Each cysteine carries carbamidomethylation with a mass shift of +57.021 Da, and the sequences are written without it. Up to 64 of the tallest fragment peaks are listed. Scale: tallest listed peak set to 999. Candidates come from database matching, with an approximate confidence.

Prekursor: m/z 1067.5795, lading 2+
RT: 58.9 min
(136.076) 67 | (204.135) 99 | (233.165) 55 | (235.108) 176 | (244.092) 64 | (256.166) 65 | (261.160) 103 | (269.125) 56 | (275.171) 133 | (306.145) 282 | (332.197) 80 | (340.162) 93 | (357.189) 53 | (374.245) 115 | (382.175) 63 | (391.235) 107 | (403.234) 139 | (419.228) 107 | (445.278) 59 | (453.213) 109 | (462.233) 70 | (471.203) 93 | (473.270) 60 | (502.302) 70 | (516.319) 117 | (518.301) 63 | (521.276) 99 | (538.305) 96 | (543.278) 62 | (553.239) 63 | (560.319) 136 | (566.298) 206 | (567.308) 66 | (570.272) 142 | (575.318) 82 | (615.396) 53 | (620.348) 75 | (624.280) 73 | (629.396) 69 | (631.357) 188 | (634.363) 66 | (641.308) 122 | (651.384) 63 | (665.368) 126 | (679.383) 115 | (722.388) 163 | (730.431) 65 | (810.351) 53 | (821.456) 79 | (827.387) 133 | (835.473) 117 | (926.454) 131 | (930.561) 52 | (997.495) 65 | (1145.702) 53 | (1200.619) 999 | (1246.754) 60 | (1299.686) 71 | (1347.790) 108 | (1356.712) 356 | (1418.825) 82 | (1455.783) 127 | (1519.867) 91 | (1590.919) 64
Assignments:
204.135: y2
275.171: y3
560.319: y5
631.357: y6
730.431: y7
1200.619: y12
1299.686: y13
1356.712: y14
1455.783: y15
235.108: b2
306.145: b3
419.228: b4
566.298: b5
679.383: b6
835.473: b8
391.235: a4
538.305: a5
651.384: a6
233.165: int IF-CO
256.166: int AAI
261.160: int IF
269.125: int PGN
332.197: int AIF
340.162: int PGNA
374.245: int IFL
403.234: int AAIF
445.278: int AIFL
471.203: int PGNAM
570.272: int PGNAMV
136.076: Imm-Y
First choice: YAAIFLVGVPGNAMVAWVAGK
Estimated confidence: 99%
PTMs: none
Intensity explained: 62%
From protein: C5a anaphylatoxin chemotactic receptor 2 (C5AR2, Q9P296)

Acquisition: This sample is of Homo sapiens origin. The technique used to fragment the peptides was HCD.